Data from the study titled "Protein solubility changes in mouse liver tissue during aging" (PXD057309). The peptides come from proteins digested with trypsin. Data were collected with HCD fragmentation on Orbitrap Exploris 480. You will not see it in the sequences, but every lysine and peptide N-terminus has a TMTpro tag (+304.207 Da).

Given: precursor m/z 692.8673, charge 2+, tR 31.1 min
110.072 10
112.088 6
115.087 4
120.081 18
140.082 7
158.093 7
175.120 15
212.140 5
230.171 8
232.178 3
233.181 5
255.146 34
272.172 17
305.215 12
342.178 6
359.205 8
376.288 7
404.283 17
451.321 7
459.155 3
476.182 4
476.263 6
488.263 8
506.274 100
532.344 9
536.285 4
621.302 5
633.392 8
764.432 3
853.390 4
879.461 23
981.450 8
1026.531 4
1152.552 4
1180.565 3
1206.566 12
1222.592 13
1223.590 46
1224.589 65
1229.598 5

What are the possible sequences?
VQTMDFSPR
Chance of being right: 99%

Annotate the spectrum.
175.120 = y1, 272.172 = y2, 359.205 = y3, 506.274 = y4, 621.302 = y5, 853.390 = y7, 981.450 = y8, 404.283 = b1, 532.344 = b2, 633.392 = b3, 764.432 = b4, 879.461 = b5, 1026.531 = b6, 158.093 = y1-17, 255.146 = y2-17, 342.178 = y3-17, 488.263 = y4-18, 376.288 = a1, 476.182 = QTMD internal, 112.088 = Imm-R-17, 120.081 = Imm-F, 305.215 = whole tag

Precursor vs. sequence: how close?
The mass error is +4.3 ppm, as the calculated m/z is 692.8643.

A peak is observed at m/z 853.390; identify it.
Ion: y7. m/z: 853.390. Corresponds to the last 7 residues (TMDFSPR), charge 1+.